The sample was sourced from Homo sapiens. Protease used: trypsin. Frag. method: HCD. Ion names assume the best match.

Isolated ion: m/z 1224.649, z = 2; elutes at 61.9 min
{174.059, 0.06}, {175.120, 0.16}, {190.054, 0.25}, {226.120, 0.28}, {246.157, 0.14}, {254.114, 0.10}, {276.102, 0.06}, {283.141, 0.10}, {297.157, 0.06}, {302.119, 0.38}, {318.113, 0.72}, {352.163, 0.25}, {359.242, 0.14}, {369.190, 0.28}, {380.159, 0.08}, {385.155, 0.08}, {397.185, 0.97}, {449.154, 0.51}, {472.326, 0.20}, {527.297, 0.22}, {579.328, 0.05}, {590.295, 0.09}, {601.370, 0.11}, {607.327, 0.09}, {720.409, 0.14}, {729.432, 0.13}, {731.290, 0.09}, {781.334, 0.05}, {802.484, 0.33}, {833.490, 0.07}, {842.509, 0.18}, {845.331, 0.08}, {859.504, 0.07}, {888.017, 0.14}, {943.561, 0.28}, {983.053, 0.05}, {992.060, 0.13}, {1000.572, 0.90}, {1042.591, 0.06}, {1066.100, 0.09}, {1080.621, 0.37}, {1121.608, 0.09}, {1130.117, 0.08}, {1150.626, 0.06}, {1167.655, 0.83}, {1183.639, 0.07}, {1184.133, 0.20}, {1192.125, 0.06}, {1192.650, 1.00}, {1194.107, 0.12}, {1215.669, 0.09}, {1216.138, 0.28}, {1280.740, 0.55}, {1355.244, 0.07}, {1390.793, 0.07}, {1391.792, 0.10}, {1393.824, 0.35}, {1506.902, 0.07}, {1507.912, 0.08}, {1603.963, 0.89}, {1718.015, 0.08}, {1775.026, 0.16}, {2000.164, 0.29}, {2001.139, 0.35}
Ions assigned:
175.120,y1 +R
246.157,y2 +A
359.242,y3 +L
472.326,y4 +L
601.370,y5 +E
729.432,y6 +Q
842.509,y7 +L
943.561,y8 +T
1080.621,y9 +H
1167.655,y10 +S
1280.740,y11 +L
1393.824,y12 +L
1506.902,y13 +L
1603.963,y14 +P
802.484,y14 2+
1718.015,y15 +N
859.504,y15 2+
1775.026,y16 +G
888.017,y16 2+
1000.572,y18 2+ +PQ
1066.100,y19 2+ +M
1130.117,y20 2+ +Q
190.054,b1 +[+42.0106]-M[+15.9949]
318.113,b2 +Q
449.154,b3 +M
731.290,b6 +PQG
845.331,b7 +N
1150.626,y10-NH3
992.060,y18-NH3 2+
1121.608,y20-NH3 2+
254.114,b2-CH4SO
385.155,b3-CH4SO
781.334,b7-CH4SO
1192.650,precursor-CH4SO 2+
1216.138,precursor-NH3 2+
226.120,PQ internal
283.141,PQG internal
397.185,PQGN internal
607.327,PQGNPL internal
1507.912,y13 13C
Rank 1: [+42.0106]-M[+15.9949]QMPQGNPLLLSHTLQELLAR (95%)
Chemical formula: C106H178N30O32S2
Share of listed intensity explained: 77%
Bonds covered: 19 of 20
From protein: Sorting nexin-8 (SNX8, Q9Y5X2)
Precursor neutral mass: 2447.283 Da